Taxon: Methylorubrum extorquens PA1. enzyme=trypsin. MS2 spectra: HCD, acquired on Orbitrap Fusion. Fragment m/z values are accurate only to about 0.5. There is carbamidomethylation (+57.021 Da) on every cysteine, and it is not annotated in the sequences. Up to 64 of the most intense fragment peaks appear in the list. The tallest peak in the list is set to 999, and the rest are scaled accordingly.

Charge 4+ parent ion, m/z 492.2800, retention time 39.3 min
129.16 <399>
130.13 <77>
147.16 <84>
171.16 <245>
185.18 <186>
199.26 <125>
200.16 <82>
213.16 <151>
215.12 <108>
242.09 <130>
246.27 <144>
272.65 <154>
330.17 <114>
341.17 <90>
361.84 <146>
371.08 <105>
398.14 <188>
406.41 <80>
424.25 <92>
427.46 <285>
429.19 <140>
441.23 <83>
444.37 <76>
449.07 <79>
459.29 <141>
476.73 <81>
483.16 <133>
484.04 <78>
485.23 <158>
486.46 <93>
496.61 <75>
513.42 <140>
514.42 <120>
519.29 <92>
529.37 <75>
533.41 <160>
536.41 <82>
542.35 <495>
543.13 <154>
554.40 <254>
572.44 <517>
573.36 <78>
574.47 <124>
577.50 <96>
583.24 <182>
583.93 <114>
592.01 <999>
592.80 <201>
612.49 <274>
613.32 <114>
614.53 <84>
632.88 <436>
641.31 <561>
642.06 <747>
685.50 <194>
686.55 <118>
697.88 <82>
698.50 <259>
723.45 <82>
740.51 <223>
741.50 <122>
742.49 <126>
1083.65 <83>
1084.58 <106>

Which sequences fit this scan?
1) AKASTLIVVDDIKVDNHK: very strong

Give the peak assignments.
y1 147.16
y4 513.42
y5 612.49
y6 740.51
y7^2+ 427.46
y9 1083.65
y9^2+ 542.35
y10^2+ 592.01
y11^2+ 641.31
y12^2+ 697.88
b5 459.29
b6 572.44
b7 685.50
y1-H2O 129.16
y6-NH3 723.45
b6-H2O 554.40
b6 iso1 573.36
y5 iso1 613.32
y6 iso1 741.50

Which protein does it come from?
Large ribosomal subunit protein uL4 (rplD, A9W4Q2), residues 117 to 134.

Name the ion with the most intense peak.
You are looking at y10^2+ at m/z 592.01, which corresponds to the last 10 residues (VDDIKVDNHK), charge 2+.